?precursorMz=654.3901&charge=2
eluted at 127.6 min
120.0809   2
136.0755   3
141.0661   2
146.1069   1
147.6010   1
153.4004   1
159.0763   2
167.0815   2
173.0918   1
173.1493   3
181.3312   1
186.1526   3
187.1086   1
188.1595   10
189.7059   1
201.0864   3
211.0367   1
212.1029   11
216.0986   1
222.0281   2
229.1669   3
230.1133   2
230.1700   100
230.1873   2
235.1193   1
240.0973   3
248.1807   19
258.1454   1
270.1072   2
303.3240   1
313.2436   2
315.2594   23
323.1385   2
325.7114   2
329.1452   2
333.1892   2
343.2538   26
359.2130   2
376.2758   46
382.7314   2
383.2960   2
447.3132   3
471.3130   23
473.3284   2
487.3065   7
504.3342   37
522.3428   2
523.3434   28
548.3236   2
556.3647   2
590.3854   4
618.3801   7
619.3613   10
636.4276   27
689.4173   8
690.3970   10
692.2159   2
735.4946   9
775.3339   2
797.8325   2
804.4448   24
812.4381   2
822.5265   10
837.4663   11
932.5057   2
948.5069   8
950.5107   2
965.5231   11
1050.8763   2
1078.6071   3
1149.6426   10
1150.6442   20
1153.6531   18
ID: [+229.1629]-IQFADQK[+229.1629]
Posterior probability: 99%
PTMs: a TMT 6/10/11-plex tag on the N-terminus and a TMT 6/10/11-plex tag on K7
Chemical formula: C54[13C]8H100N12[15N]2O16
Theoretical neutral mass: 1306.7651 Da
Error: +0.4 ppm
Measured neutral mass: 1306.766 Da
Residues whose order the peaks leave open: none
Identified fragments:
  376.2758 y1
  504.3342 y2
  619.3613 y3
  690.3970 y4
  837.4663 y5
  965.5231 y6
  343.2538 b1
  471.3130 b2
  618.3801 b3
  689.4173 b4
  804.4448 b5
  932.5057 b6
  487.3065 y2-17
  948.5069 y6-17
  315.2594 a1
  590.3854 a3
  120.0809 imm(F)
  230.1700 intact tag

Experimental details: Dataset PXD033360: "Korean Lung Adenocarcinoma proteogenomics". This one is from Homo sapiens. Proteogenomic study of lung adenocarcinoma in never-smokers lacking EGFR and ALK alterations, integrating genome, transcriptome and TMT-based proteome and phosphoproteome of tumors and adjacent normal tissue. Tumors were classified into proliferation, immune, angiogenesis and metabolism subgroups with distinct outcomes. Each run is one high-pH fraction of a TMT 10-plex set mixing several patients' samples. Conditions of this sample: material: lung tissue; clinical group: never-smoker lung adenocarcinoma without EGFR or ALK alteration; extract: tryptic peptides, high-pH reversed-phase fraction, global proteome; fraction: 9. The protease here was trypsin. Tandem mass spectra were obtained on Q Exactive by means of HCD fragmentation.